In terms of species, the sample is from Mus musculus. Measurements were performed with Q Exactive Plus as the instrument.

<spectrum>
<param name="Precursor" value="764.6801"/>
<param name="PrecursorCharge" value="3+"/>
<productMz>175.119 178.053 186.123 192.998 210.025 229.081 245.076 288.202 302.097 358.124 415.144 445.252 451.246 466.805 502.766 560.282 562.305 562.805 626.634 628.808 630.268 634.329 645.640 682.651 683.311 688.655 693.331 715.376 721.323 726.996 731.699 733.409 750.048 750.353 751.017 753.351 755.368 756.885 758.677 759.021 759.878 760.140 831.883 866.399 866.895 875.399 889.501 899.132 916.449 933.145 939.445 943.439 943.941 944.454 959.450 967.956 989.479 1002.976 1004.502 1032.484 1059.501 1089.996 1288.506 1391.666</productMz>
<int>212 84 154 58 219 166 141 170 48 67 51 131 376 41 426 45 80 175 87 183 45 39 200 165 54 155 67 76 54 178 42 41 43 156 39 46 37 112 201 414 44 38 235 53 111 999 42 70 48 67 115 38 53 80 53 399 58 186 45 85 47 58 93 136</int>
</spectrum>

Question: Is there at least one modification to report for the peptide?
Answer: Yes, modified as follows: acetylation on the N-terminus.

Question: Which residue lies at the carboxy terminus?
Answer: Arginine [R].

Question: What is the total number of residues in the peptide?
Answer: Residue count: 19.

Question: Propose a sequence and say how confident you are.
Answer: (+42.01)-ADEGKSYNEHDDRVSFPQR
Conf.: 99%

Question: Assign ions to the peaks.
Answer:
175.119	y1
186.123	internal GK
229.081	b2
245.076	internal DE
302.097	internal DEG
358.124	b3
415.144	b4
445.252	y7^2
502.766	y8^2
560.282	y9^2
628.808	y10^2
630.268	b6
634.329	y5
645.640	y16^3
688.655	y17^3
693.331	y11^2
726.996	y18^3
750.353	y12^2
758.677	precursor-18^3
759.021	precursor-18^3 13C
831.883	y13^2
866.399	y14-18^2
875.399	y14^2
889.501	y7
939.445	y15^2
959.450	y16-17^2
967.956	y16^2
1032.484	y17^2
1089.996	y18^2
1288.506	b11